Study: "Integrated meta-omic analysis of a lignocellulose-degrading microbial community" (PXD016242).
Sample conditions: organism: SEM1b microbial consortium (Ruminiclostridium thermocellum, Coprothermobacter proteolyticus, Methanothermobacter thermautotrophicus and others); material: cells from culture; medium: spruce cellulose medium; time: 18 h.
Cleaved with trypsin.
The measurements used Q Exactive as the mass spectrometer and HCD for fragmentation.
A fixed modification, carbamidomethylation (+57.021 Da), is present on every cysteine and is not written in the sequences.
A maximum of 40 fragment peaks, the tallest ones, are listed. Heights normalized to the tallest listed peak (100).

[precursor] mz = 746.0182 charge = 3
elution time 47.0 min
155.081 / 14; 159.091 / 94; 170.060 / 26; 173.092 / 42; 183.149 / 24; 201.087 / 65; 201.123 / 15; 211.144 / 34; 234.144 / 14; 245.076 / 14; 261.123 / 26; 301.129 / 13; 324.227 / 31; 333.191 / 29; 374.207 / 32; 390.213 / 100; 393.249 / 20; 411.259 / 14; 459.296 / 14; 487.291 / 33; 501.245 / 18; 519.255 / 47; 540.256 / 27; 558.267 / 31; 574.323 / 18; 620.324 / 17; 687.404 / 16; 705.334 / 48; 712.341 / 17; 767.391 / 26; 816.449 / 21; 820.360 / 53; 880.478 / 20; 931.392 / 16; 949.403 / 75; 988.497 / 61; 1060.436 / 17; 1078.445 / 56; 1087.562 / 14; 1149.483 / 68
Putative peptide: YPIISLEDGVAEEDWEGWK
How sure: high
Mods: none; Formula: C103H146N22O34; Theoretical neutral mass: 2235.0372 Da; Precursor error: -2.0 ppm; Explained intensity: 83%; Bond coverage: 15 of 18; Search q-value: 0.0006; Neutral mass: 2235.033 Da
Identified fragments:
155.081 / 14 [unknown]; 159.091 / 94 [imm W]; 170.060 / 26 [unknown]; 173.092 / 42 [internal AE-28]; 183.149 / 24 [internal PI-28]; 201.087 / 65 [internal AE]; 201.123 / 15 [internal IS]; 211.144 / 34 [internal PI]; 234.144 / 14 [unknown]; 245.076 / 14 [internal ED]; 261.123 / 26 [b(2)]; 301.129 / 13 [unknown]; 324.227 / 31 [internal PII]; 333.191 / 29 [y(2)]; 374.207 / 32 [b(3)]; 390.213 / 100 [y(3)]; 393.249 / 20 [unknown]; 411.259 / 14 [internal PIIS]; 459.296 / 14 [a(4)]; 487.291 / 33 [b(4)]; 501.245 / 18 [y(4)-18]; 519.255 / 47 [y(4)]; 540.256 / 27 [unknown]; 558.267 / 31 [unknown]; 574.323 / 18 [b(5)]; 620.324 / 17 [unknown]; 687.404 / 16 [b(6)]; 705.334 / 48 [y(5)]; 712.341 / 17 [unknown]; 767.391 / 26 [unknown]; 816.449 / 21 [b(7)]; 820.360 / 53 [y(6)]; 880.478 / 20 [unknown]; 931.392 / 16 [y(7)-18]; 949.403 / 75 [y(7)]; 988.497 / 61 [b(9)]; 1060.436 / 17 [y(8)-18]; 1078.445 / 56 [y(8)]; 1087.562 / 14 [b(10)]; 1149.483 / 68 [y(9)]
Looks chimeric with: HYASVPGWASAEVIFSEGLSK, charge 3, m/z 745.71; its peaks: y(2) 234.144, b(2) 301.129, b(5) 558.267, y(6) 620.324, b(7) 712.341, y(7) 767.391, y(8) 880.478